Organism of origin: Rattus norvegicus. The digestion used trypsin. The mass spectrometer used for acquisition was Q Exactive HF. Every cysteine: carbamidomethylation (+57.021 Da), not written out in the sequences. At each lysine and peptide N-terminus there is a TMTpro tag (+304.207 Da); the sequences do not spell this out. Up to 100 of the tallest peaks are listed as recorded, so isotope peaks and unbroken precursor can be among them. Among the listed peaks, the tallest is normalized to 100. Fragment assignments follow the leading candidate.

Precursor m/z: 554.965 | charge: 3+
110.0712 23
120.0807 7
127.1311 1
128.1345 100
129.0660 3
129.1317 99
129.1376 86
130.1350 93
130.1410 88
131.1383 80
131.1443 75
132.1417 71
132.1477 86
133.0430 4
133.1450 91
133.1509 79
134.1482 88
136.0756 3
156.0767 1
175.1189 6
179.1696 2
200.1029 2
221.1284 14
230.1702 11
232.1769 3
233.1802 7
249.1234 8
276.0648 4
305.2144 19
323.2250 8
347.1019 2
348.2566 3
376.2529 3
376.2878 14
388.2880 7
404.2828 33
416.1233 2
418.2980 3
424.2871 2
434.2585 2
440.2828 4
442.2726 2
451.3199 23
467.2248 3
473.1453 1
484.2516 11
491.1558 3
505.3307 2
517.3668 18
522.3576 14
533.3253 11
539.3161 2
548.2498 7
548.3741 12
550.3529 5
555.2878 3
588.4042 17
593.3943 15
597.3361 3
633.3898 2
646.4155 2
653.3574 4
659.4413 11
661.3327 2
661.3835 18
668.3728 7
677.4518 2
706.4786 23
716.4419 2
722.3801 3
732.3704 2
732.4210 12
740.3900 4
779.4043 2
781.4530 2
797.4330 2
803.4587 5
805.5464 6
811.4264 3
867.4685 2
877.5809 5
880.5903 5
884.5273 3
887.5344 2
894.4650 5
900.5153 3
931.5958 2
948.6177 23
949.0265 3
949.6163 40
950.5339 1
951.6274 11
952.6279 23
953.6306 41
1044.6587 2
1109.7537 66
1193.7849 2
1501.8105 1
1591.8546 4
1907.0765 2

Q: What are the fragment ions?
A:
  175.1189 y1 +R
  548.2498 y4 +PM(+15.99)E
  661.3327 y5 +I
  732.3704 y6 +A
  404.2828 b1 +V
  533.3253 b2 +E
  661.3835 b3 +Q
  732.4210 b4 +A
  803.4587 b5 +A
  484.2516 y4-CH4SO
  597.3361 y5-CH4SO
  668.3728 y6-CH4SO
  867.4685 y8-CH4SO
  376.2878 a1
  505.3307 a2
  633.3898 a3
  305.2144 whole tag
  127.1311 reporter ion
  128.1345 reporter ion
  129.1317 reporter ion
  129.1376 reporter ion
  130.1350 reporter ion
  130.1410 reporter ion
  131.1383 reporter ion
  131.1443 reporter ion
  132.1417 reporter ion
  132.1477 reporter ion
  133.1450 reporter ion
  133.1509 reporter ion
  134.1482 reporter ion

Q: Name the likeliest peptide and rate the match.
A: VEQAAQAIPM(+15.99)ER
Confidence: confident, 99%

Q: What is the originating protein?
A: Amyloid beta precursor like protein 1 (Aplp1, A6J9X4), residues 107 to 118.

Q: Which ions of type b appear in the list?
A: b1, b2, b3, b4 and b5.